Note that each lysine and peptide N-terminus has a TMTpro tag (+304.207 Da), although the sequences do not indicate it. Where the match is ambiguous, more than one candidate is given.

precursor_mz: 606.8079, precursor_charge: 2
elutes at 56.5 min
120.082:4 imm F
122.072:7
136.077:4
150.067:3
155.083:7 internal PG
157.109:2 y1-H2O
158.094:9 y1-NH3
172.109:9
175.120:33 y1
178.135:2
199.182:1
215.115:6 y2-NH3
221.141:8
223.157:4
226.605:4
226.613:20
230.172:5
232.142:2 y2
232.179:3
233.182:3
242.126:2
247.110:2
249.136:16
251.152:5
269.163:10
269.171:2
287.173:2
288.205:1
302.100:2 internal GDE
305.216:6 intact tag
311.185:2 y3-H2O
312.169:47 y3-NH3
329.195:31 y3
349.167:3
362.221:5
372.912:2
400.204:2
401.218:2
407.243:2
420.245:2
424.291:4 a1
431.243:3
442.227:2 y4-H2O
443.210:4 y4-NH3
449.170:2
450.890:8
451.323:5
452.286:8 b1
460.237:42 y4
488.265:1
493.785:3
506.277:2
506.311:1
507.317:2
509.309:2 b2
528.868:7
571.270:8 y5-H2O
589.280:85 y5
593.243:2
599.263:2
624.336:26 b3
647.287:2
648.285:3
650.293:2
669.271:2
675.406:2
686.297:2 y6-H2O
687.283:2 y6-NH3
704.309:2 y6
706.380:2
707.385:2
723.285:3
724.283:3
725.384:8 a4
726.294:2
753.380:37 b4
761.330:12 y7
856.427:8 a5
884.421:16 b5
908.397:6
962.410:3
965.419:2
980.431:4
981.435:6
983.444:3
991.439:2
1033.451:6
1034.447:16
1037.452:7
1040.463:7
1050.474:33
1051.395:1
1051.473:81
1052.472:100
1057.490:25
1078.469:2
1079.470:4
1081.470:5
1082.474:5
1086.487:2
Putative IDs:
* FGDEMPGR, 99%
Elemental formula: C46[13C]7H82N12[15N]2O16S
Error: +6.8 ppm
Bonds covered: 7 of 7
Neutral mass: 1211.601 Da
Residues whose order the peaks leave open: none

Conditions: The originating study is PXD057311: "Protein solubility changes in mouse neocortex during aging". Derived from Mus musculus. Enzymatic digestion was performed using trypsin. Peptides were fragmented with HCD and the spectra were recorded on Orbitrap Exploris 480.